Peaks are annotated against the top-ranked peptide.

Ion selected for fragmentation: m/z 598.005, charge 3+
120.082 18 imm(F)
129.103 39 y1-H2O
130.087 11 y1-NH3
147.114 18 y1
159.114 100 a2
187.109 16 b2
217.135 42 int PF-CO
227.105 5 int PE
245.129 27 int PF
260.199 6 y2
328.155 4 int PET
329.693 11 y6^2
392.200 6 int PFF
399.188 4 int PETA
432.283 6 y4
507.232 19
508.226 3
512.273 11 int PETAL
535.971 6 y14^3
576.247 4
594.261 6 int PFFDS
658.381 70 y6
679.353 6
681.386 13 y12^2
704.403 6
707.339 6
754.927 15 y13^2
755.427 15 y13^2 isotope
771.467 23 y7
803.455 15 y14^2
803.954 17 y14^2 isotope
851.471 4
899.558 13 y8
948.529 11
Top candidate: SVPFFDSLKLPETALK, 99%
Modified residues: none
Elemental formula: C85H134N18O24
Intensity explained: 90%
Precursor neutral mass: 1790.993 Da
Residues the ladder does not order: S1-V2, F5-L8, P11-E12, T13-A14

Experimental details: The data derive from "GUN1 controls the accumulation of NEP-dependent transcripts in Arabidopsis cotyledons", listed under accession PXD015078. The sample analysed here came from Arabidopsis thaliana. Soluble protein extracts from 6-day-old seedlings grown on plates with or without the plastid translation inhibitor lincomycin were analysed by DDA proteomics to find chloroplast transit peptide fragments. Wild type and gun1 mutants were compared; the runs here are wild type (Col-0) only. Conditions of this sample: strain: Col-0; genotype: wild type; material: seedlings (cotyledons); treatment: lincomycin; time: 6 days after sowing; extract: soluble protein fraction. Digestion protease: trypsin. The peptides were measured on Q Exactive.